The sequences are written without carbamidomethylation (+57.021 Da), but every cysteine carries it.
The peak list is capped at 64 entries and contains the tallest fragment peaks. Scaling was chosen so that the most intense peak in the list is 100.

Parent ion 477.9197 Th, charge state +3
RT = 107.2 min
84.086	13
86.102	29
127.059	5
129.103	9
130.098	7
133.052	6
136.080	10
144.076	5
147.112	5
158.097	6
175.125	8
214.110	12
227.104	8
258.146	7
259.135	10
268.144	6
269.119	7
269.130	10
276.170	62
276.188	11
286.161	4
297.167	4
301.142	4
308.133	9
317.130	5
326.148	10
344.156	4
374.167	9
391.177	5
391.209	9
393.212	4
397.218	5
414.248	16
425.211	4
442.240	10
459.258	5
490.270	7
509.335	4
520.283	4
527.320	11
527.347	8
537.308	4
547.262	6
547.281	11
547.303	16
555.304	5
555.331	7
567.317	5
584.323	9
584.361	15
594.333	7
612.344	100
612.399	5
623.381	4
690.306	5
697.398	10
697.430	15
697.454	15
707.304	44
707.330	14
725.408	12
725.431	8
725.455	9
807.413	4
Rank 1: ERGVLGICGVDTR
Estimated confidence: very strong, 99%
Other possibilities: nothing close
Modifications: only the fixed ones | Formula: C58H102N20O20S | Calculated mass: 1430.7300 Da | Intensity explained: 45% | Backbone bonds with an ion: 7 of 12 | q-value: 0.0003
Assignments: 259.14 (y2-NH3), 268.14 (b2-H2O), 276.17 (y2), 317.13 (int. CGV), 326.15 (b3-NH3), 374.17 (y3-NH3), 414.25 (a4), 425.21 (b4-NH3), 442.24 (b4), 490.27 (y4), 537.31 (b5-H2O), 547.28 (y5), 555.33 (b5), 594.33 (b6-H2O), 612.34 (b6), 707.30 (y6), 725.43 (b7)

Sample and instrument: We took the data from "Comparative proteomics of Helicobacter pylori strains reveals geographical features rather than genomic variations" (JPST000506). Conditions of this sample: organism: Helicobacter pylori. Digestion was done with trypsin.